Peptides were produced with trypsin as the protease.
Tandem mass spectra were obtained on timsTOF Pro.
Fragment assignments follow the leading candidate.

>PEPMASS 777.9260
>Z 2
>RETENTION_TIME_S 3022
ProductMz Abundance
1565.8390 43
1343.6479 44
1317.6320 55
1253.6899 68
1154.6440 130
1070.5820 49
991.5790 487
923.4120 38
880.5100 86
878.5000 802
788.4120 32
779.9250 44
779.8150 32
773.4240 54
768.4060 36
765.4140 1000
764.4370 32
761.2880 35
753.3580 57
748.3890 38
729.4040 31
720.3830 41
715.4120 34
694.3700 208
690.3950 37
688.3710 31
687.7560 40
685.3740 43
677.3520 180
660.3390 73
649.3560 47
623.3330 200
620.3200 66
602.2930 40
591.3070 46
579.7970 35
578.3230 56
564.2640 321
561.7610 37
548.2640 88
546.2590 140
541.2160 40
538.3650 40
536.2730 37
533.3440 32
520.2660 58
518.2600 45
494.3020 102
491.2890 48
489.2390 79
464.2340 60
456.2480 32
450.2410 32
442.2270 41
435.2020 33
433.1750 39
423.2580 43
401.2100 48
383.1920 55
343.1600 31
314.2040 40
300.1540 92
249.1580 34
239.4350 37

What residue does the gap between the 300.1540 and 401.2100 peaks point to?
The distance between the peaks is 101.0560, which fits the residue mass of threonine (T), 101.0477.

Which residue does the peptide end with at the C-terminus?
That is lysine (K).

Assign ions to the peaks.
423.2580 -> y3, 494.3020 -> y4, 623.3330 -> y5, 694.3700 -> y6, 765.4140 -> y7, 878.5000 -> y8, 991.5790 -> y9, 1154.6440 -> y10, 300.1540 -> b3, 401.2100 -> b4, 564.2640 -> b5, 677.3520 -> b6, 748.3890 -> y7-NH3, 383.1920 -> b4-H2O, 546.2590 -> b5-H2O, 536.2730 -> a5, 649.3560 -> a6, 343.1600 -> internal-AAEA, 491.2890 -> internal-TYLI

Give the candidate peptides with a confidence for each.
LGETYLIAAEAYLK (confidence 99%)

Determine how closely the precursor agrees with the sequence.
Theoretical m/z = 777.9243, thus error = +2.1 ppm.

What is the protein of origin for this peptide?
RagB/SusD family nutrient uptake outer membrane protein (BKM63_20800, A0A1J7CE54), residues 439 to 452; number of other genes with the same peptide: 1.

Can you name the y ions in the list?
y3, y4, y5, y6, y7, y8, y9 and y10.

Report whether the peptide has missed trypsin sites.
No missed sites.